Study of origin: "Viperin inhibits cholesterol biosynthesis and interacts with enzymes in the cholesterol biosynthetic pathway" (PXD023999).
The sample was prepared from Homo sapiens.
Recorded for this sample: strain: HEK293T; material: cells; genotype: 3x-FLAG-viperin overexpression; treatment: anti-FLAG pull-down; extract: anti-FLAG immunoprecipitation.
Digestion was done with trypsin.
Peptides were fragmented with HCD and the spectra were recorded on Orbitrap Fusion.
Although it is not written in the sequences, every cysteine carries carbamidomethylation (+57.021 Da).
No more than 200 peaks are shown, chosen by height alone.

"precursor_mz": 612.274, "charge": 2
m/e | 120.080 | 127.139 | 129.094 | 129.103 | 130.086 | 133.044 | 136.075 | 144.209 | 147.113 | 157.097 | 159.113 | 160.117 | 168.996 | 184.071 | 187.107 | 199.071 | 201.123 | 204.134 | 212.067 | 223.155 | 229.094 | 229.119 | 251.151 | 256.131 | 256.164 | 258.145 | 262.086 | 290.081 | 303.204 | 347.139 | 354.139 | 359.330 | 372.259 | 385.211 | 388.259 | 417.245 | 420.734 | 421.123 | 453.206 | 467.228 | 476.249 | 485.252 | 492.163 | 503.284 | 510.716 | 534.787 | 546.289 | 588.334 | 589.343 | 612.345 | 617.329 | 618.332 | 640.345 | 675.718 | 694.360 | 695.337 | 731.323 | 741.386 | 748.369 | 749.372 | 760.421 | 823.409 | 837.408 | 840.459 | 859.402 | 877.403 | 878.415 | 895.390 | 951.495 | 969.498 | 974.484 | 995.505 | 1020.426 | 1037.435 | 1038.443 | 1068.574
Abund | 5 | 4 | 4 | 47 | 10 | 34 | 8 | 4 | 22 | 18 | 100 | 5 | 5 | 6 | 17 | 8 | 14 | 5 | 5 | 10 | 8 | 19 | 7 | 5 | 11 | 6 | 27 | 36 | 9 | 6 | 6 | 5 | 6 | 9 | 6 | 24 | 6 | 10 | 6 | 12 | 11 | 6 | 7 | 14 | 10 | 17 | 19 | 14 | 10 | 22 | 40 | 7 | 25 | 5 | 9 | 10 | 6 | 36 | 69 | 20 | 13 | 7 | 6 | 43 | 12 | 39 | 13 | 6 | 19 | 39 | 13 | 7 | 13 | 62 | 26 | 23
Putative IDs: {"SVCEMAENGVK": 0.99}
Modifications: only the fixed ones; Molecular formula: C48H82N14O19S2; Intensity explained: 48%; Protein match: Perilipin-2 (PLIN2, Q99541); Residues: 45-55; Species: Homo sapiens; Precursor neutral mass: 1222.533 Da; Order not fixed by the main ion series: S1-V2, G9-V10
Peaks accounted for: 159.113 a2, 748.369 y7, 1037.435 y9, 129.103 y1-18, 617.329 y6, 877.403 y8, 133.044 imm(C(cam)), 1038.443 y9 isotope, 417.245 y4, 147.113 y1, 749.372 y7 isotope, 546.289 y5, 187.107 b2, 1020.426 y9-17, 859.402 y8-18, 421.123 int(CEM), 510.716 y9-17(2+), 130.086 y1-17, 303.204 y3, 618.332 y6 isotope, 347.139 b3, 160.117 a2 isotope
Probably mixed in: GVVEVTHDLQK/2 at m/z 612.83, with 157.097 b2, 256.164 b3, 385.211 b4, 388.259 y3, 503.284 y4, 640.345 y5, 741.386 y6, 837.408 b8, 840.459 y7, 969.498 y8, 1068.574 y9